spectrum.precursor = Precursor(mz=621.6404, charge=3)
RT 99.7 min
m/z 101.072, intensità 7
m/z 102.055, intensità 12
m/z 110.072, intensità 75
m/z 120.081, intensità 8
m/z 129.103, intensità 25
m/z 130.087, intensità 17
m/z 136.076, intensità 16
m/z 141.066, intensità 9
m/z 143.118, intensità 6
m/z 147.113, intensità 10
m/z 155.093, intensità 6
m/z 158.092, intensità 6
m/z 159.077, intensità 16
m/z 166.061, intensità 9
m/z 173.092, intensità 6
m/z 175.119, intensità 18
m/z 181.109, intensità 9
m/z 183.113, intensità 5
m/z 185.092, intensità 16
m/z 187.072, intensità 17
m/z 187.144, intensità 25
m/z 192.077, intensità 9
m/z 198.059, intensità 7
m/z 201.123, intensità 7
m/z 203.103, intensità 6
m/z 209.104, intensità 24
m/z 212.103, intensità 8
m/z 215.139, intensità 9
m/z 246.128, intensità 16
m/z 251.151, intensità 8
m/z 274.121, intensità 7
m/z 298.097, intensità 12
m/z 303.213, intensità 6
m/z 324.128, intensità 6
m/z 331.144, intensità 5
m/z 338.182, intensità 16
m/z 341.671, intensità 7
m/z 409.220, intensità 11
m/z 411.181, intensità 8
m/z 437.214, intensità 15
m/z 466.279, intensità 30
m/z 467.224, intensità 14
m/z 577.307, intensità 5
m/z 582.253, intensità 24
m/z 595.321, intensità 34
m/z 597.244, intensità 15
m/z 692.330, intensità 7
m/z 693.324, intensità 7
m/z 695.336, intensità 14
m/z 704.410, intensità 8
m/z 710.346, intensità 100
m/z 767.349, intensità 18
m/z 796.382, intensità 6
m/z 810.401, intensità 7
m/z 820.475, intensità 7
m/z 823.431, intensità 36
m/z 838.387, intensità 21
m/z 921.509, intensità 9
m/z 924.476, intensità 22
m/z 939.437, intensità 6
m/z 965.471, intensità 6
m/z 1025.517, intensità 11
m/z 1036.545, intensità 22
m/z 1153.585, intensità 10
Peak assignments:
m/z 102.055: imm(E)
m/z 110.072: imm(H)
m/z 129.103: y1-H2O
m/z 130.087: y1-NH3
m/z 136.076: imm(Y)
m/z 147.113: y1
m/z 159.077: a2
m/z 173.092: AT internal
m/z 185.092: TT-H2O internal
m/z 187.072: b2
m/z 187.144: TL-CO internal
m/z 203.103: TT internal
m/z 215.139: TL internal
m/z 246.128: C[+57.0215]I-CO internal
m/z 251.151: LH internal
m/z 274.121: C[+57.0215]I internal
m/z 298.097: HC[+57.0215] internal
m/z 303.213: y2
m/z 331.144: C[+57.0215]IG internal
m/z 409.220: a4
m/z 411.181: LHC[+57.0215] internal
m/z 437.214: b4
m/z 466.279: y3
m/z 577.307: y4-H2O
m/z 595.321: y4
m/z 597.244: b5
m/z 693.324: y5-NH3
m/z 710.346: y5
m/z 767.349: b7
m/z 823.431: y6
m/z 838.387: b8
m/z 924.476: y7
m/z 939.437: b9
m/z 1025.517: y8
Suggested sequence: GELHC[+57.0215]IGATTLDEYRK
Confidence: 99%
Molecular formula: C79H127N23O27S | Monoisotopic mass: 1861.8992 Da | Bond coverage: 12 of 15 | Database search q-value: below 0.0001 | From protein: Chaperone protein ClpB (clpB, Q7WHB6) | Order not fixed by the main ion series: G1-E2, L3-H4, I6-G7

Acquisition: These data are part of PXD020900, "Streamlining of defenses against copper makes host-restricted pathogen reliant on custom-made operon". Origin (species): Bordetella bronchiseptica. Sample conditions: material: cells; medium: Stainer-Scholte medium. Protein cleavage by trypsin. Recorded on Q Exactive.